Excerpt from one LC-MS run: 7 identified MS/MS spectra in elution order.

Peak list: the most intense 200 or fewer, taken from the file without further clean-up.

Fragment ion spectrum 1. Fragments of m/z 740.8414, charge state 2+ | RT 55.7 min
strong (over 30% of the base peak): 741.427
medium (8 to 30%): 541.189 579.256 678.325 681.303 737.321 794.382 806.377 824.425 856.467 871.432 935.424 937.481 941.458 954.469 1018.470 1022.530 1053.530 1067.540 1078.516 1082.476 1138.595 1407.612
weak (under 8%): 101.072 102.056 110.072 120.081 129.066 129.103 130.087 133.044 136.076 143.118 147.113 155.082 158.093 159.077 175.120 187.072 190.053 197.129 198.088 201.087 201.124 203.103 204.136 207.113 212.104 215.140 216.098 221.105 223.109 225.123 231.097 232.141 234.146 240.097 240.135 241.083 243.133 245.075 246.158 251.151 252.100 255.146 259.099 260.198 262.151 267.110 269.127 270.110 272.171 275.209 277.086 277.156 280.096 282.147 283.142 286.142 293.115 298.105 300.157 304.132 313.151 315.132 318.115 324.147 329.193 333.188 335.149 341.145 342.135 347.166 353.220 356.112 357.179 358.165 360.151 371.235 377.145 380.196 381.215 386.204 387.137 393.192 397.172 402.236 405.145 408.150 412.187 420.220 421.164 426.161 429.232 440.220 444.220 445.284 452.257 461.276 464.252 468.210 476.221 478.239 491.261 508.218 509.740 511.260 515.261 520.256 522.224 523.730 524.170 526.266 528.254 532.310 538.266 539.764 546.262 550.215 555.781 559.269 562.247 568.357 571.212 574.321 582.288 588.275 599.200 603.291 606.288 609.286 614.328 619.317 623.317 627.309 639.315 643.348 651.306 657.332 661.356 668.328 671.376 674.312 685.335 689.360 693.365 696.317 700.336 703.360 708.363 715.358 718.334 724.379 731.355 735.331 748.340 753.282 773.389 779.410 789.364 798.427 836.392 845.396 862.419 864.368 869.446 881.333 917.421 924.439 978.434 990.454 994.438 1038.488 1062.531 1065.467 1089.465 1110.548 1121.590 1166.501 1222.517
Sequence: ELGVM(ox)EQVADAM(ox)R (90%)
Modifications: oxidation on M5 and oxidation on M12
Error: -1.0 ppm
Peak assignments: 175.120 [y1] | 393.192 [y3] | 508.218 [y4] | 579.256 [y5] | 678.325 [y6] | 806.377 [y7] | 935.424 [y8] | 468.210 [y8 2+] | 243.133 [b2] | 300.157 [b3] | 546.262 [b5] | 158.093 [y1-NH3] | 329.193 [y3-CH4SO] | 444.220 [y4-CH4SO] | 515.261 [y5-CH4SO] | 614.328 [y6-CH4SO] | 789.364 [y7-NH3] | 871.432 [y8-CH4SO] | 917.421 [y8-H2O] | 1018.470 [y9-CH4SO] | 225.123 [b2-H2O] | 282.147 [b3-H2O] | 381.215 [b4-H2O] | 528.254 [b5-H2O] | 102.056 [a1] | 215.140 [a2] | 101.072 [immonium Q]

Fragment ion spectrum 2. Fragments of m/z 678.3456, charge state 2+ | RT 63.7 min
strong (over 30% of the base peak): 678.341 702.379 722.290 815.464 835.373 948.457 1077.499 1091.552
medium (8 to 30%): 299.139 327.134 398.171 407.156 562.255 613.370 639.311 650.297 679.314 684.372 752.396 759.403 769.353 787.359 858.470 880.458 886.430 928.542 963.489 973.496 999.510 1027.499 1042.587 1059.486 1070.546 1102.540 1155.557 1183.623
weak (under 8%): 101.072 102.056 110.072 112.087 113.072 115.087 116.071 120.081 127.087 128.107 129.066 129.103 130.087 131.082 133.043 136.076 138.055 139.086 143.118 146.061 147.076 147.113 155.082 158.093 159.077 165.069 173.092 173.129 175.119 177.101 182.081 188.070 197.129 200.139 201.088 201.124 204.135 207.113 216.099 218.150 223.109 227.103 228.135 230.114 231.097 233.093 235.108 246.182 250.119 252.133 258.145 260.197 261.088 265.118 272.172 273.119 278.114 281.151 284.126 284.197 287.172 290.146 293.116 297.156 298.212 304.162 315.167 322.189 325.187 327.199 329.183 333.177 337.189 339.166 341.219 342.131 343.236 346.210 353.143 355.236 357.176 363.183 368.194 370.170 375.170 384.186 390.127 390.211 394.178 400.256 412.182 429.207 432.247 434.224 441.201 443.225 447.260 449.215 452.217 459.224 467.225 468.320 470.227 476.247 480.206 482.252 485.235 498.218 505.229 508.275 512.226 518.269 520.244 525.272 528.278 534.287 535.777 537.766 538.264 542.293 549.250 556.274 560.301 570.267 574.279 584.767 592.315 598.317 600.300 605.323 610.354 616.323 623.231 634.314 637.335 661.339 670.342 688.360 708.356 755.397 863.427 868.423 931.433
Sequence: VGPEDVAQQVEGK (90%)
Modifications: none
Error: +2.8 ppm
Peak assignments: 147.113 [y1] | 204.135 [y2] | 333.177 [y3] | 432.247 [y4] | 560.301 [y5] | 688.360 [y6] | 759.403 [y7] | 858.470 [y8] | 973.496 [y9] | 1102.540 [y10] | 600.300 [y11 2+] | 498.218 [b5] | 130.087 [y1-NH3] | 315.167 [y3-H2O] | 542.293 [y5-H2O] | 139.086 [b2-H2O] | 480.206 [b5-H2O] | 129.103 [a2] | 470.227 [a5] | 678.341 [precursor 2+] | 101.072 [immonium Q] | 102.056 [immonium E]
Likely also present: SAGVNIIPASTGAAK (2+), giving 159.077 [b2] | 216.099 [b3] | 218.150 [y2] | 346.210 [y4] | 429.207 [b5] | 447.260 [y5] | 534.287 [y6] | 605.323 [y7] | 702.379 [y8] | 815.464 [y9] | 928.542 [y10] | 1042.587 [y11]

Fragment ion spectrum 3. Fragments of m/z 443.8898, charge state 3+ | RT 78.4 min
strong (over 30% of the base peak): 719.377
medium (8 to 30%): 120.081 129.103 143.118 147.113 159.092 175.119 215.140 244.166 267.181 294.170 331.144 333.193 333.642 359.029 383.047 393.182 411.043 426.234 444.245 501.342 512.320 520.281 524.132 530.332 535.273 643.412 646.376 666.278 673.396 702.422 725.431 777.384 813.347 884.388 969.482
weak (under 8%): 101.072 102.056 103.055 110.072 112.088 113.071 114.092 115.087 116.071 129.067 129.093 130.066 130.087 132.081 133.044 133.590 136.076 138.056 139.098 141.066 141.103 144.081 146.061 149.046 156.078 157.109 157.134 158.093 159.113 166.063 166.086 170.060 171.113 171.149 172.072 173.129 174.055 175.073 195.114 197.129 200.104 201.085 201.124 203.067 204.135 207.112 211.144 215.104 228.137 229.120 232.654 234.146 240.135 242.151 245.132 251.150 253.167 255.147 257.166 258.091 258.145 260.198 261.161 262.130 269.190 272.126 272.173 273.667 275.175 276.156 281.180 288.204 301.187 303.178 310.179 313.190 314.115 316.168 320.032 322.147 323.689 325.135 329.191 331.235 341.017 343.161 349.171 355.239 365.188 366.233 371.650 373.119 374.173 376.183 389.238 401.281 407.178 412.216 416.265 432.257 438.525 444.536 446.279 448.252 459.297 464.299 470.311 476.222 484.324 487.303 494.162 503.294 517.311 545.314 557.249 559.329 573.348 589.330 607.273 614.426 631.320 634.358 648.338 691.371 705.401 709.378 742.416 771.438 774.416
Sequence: RHPC(cam)DFALWK (99%)
Modifications: carbamidomethylation on C4
Error: +2.1 ppm
Peak assignments: 147.113 [y1] | 333.193 [y2] | 446.279 [y3] | 517.311 [y4] | 294.170 [b2] | 666.278 [b5] | 333.642 [b5 2+] | 813.347 [b6] | 407.178 [b6 2+] | 884.388 [b7] | 129.103 [y1-H2O] | 130.087 [y1-NH3] | 316.168 [y2-NH3] | 276.156 [b2-H2O] | 325.135 [b5-NH3 2+] | 110.072 [immonium H] | 112.088 [immonium R-NH3] | 120.081 [immonium F] | 133.044 [immonium C(cam)] | 159.092 [immonium W]

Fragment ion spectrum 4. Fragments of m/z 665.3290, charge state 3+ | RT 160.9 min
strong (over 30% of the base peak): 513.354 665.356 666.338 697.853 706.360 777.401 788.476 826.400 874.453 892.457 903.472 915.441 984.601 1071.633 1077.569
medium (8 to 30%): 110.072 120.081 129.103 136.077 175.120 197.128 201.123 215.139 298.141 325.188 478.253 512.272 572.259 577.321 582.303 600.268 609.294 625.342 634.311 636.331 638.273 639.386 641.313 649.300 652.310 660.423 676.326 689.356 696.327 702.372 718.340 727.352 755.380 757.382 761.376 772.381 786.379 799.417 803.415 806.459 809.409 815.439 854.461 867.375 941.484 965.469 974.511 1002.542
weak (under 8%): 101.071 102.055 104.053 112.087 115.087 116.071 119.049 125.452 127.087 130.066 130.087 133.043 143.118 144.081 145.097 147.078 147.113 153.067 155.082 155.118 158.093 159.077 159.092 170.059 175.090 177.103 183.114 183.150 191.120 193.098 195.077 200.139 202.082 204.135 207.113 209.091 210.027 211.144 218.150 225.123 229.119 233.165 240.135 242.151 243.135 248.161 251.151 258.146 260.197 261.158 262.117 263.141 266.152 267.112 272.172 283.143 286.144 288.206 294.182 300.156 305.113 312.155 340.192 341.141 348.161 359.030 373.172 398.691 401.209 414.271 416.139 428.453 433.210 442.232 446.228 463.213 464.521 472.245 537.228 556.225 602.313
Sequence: FNLHLM(ox)FNSPAEVTETK (99%)
Modifications: oxidation on M6
Error: +1.8 ppm
Peak assignments: 147.113 [y1] | 248.161 [y2] | 478.253 [y4] | 577.321 [y5] | 706.360 [y6] | 777.401 [y7] | 874.453 [y8] | 262.117 [b2] | 625.342 [b5] | 772.381 [b6] | 609.294 [b10 2+] | 129.103 [y1-H2O] | 130.087 [y1-NH3] | 116.071 [y2-NH3 2+] | 472.245 [y9-H2O 2+] | 915.441 [b16-H2O 2+] | 298.141 [internal-PAE] | 300.156 [internal-AEV] | 102.055 [immonium E] | 104.053 [immonium M] | 110.072 [immonium H] | 120.081 [immonium F]

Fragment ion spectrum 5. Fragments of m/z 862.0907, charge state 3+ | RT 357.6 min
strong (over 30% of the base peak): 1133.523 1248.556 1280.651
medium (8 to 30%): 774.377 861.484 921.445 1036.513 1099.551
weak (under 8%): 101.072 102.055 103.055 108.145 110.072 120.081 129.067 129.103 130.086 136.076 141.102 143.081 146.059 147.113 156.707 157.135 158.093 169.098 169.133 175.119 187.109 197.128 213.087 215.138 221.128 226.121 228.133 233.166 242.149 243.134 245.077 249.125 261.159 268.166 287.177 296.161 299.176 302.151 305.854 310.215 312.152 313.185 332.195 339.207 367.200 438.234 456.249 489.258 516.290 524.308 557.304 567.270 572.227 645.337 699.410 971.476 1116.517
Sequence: ELAAALTTFFTAVDPDFEEAQAAR (90%)
Modifications: none
Error: +0.4 ppm
Peak assignments: 175.119 [y1] | 516.290 [y5] | 645.337 [y6] | 774.377 [y7] | 921.445 [y8] | 1133.523 [y10] | 567.270 [y10 2+] | 1248.556 [y11] | 243.134 [b2] | 456.249 [b5] | 158.093 [y1-NH3] | 296.161 [b3-H2O] | 367.200 [b4-H2O] | 438.234 [b5-H2O] | 102.055 [a1] | 215.138 [a2] | 143.081 [internal-AA] | 213.087 [internal-DP] | 221.128 [internal-TF-CO] | 249.125 [internal-TF] | 101.072 [immonium Q] | 120.081 [immonium F]

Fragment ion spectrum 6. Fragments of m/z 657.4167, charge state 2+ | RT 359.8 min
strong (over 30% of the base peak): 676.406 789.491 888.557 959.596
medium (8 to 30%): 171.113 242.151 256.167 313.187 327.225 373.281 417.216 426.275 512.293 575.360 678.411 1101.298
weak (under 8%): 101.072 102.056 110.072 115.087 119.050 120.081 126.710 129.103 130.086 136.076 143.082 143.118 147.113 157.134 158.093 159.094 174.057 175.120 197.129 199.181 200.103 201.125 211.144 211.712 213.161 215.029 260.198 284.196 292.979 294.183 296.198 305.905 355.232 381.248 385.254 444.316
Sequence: VAALAVLTMALLK (99%)
Modifications: none
Error: +2.8 ppm
Peak assignments: 147.113 [y1] | 260.198 [y2] | 373.281 [y3] | 444.316 [y4] | 575.360 [y5] | 676.406 [y6] | 789.491 [y7] | 888.557 [y8] | 959.596 [y9] | 171.113 [b2] | 242.151 [b3] | 355.232 [b4] | 426.275 [b5] | 129.103 [y1-H2O] | 130.086 [y1-NH3] | 143.118 [a2] | 115.087 [internal-AA-CO] | 143.082 [internal-AA] | 213.161 [internal-VL] | 256.167 [internal-AAL] | 284.196 [internal-LAV] | 417.216 [internal-LTMA]

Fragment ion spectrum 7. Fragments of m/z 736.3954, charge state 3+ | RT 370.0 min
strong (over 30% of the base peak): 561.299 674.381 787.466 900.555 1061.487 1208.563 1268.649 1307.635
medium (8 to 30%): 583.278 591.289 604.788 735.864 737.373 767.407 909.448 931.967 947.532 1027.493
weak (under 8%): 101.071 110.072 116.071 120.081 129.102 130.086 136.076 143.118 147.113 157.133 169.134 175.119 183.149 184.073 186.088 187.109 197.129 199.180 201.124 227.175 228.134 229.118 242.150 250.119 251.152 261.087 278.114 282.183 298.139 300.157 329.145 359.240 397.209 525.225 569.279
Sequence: VDDYRPSLDFVLLLSDALR (90%)
Modifications: none
Error: +0.4 ppm
Peak assignments: 175.119 [y1] | 359.240 [y3] | 561.299 [y5] | 674.381 [y6] | 787.466 [y7] | 900.555 [y8] | 1061.487 [b9] | 1208.563 [b10] | 604.788 [b10 2+] | 1307.635 [b11] | 767.407 [b13 2+] | 187.109 [a2] | 199.180 [internal-LL-CO] | 201.124 [internal-SL] | 227.175 [internal-LL] | 229.118 [internal-LD] | 300.157 [internal-DAL] | 120.081 [immonium F] | 136.076 [immonium Y]

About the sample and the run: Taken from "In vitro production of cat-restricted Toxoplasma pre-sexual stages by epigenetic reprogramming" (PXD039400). Species in the dataset: Homo sapiens and Toxoplasma gondii RH. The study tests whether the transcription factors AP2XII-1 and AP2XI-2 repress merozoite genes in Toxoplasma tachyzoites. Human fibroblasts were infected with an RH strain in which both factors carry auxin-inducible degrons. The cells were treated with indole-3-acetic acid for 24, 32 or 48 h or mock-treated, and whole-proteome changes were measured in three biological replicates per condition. Sample conditions: strain: RH AP2XII-1 mAID / AP2XI-2 mAID; material: infected human foreskin fibroblast cells; genotype: AP2XII-1 and AP2XI-2 conditional double knockdown (auxin-inducible degron); treatment: indole-3-acetic acid (AP2 depletion); time: 48 h; medium: DMEM with 10% fetal bovine serum. enzyme=trypsin. Measured on Q Exactive HF.